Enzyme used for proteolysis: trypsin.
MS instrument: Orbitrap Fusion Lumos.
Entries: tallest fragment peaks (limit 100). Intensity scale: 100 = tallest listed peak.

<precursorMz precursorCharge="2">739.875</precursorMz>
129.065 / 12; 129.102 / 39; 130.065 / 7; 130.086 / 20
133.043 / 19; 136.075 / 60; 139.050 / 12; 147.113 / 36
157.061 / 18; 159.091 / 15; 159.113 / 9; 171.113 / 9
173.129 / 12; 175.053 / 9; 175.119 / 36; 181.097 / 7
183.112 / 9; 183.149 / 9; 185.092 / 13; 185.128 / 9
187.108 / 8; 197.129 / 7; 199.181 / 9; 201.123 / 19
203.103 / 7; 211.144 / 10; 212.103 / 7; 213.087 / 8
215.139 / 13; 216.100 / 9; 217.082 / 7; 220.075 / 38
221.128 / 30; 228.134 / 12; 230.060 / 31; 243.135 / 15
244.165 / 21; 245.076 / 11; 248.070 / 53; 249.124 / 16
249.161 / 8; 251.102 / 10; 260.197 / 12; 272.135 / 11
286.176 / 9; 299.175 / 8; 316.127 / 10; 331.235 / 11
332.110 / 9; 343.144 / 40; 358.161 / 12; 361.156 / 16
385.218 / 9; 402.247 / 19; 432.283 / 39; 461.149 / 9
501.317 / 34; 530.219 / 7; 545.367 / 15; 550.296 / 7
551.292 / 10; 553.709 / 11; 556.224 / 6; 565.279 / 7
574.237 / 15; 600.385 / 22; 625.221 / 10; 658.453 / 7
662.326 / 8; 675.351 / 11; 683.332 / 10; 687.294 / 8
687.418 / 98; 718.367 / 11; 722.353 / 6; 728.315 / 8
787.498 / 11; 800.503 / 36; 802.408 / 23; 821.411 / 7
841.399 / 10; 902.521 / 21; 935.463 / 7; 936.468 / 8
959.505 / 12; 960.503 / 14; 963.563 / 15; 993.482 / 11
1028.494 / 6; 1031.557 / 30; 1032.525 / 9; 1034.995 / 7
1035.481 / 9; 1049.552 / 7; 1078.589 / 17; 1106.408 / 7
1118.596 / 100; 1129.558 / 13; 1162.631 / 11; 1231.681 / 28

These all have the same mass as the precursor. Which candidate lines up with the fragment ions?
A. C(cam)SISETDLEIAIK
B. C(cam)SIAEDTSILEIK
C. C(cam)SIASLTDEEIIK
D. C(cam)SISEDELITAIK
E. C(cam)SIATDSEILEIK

C(cam)SISEDELITAIK, candidate D. b and y ions with a match: 9 for A, 7 for B, 6 for C, 13 for D and 6 for E.

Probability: 0.99
Ions assigned:
  147.113 y1
  260.197 y2
  331.235 y3
  432.283 y4
  545.367 y5
  658.453 y6
  787.498 y7
  902.521 y8
  1031.557 y9
  1118.596 y10
  1231.681 y11
  248.070 b2
  361.156 b3
  129.102 y1-H2O
  130.086 y1-NH3
  551.292 y10-NH3^2+
  230.060 b2-H2O
  343.144 b3-H2O
  133.043 a1
  220.075 a2
  286.176 int ITA
  332.110 int SED
  358.161 int DEL
  461.149 int SEDE